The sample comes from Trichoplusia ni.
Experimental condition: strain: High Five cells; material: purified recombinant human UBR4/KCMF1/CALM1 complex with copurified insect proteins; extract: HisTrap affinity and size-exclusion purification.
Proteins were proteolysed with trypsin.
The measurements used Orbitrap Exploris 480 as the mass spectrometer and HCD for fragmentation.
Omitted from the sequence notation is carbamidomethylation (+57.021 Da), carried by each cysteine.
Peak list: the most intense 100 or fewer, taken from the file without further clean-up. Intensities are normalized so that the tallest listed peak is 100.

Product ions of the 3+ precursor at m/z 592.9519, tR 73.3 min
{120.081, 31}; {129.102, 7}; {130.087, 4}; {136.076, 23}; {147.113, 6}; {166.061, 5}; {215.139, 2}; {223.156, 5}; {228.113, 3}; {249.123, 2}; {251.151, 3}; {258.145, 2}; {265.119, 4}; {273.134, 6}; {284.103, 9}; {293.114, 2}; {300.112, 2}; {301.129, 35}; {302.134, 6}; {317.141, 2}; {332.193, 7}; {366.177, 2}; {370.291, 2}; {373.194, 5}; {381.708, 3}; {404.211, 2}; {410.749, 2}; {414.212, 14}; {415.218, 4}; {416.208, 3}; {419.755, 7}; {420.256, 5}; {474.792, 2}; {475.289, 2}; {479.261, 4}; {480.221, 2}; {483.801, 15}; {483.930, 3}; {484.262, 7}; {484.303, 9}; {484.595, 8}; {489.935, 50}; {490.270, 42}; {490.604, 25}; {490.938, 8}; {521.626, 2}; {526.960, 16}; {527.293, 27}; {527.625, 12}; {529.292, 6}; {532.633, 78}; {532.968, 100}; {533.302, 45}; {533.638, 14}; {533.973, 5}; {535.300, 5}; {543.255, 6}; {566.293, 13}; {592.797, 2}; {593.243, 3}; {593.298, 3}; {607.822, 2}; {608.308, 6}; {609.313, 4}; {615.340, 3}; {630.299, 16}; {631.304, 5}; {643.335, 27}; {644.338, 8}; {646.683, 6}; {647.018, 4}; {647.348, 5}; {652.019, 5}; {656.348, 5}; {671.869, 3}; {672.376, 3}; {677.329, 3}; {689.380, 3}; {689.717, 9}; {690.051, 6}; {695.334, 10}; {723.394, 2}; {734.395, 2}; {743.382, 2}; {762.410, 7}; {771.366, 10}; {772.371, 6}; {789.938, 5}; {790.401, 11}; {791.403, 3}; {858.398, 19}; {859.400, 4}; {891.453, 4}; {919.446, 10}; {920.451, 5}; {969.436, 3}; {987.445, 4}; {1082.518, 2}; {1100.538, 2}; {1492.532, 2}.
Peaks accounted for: 120.081 imm. F, 129.102 y1-H2O, 130.087 y1-NH3, 136.076 imm. Y, 147.113 y1, 258.145 y2-NH3, 300.112 b2-NH3, 317.141 b2, 332.193 y3, 416.208 b3, 479.261 y4, 529.292 b4, 566.293 y5, 615.340 a5, 643.335 b5, 644.338 b5 13C, 677.329 y6-H2O, 695.334 y6, 762.410 a6, 790.401 b6, 791.403 b6 13C, 858.398 y7, 859.400 y7 13C, 891.453 a7, 919.446 b7, 920.451 b7 13C, 969.436 y8-H2O, 987.445 y8, 1082.518 b8
Interpretation: CRVLNFEYESFGQK
ID confidence: confident
PTMs: only the fixed ones; Formula: C79H117N21O24S; Monoisotopic mass: 1775.8301 Da; Matched intensity: 24%; Backbone bonds with an ion: 11 of 13; Protein: Zinc finger protein 260-like (LOC113505447, A0A7E5WSY8); Location: 25-38; Protein's organism: Trichoplusia ni; Observed mass: 1775.834 Da; Stretches of unproven order: C1-R2, G12-Q13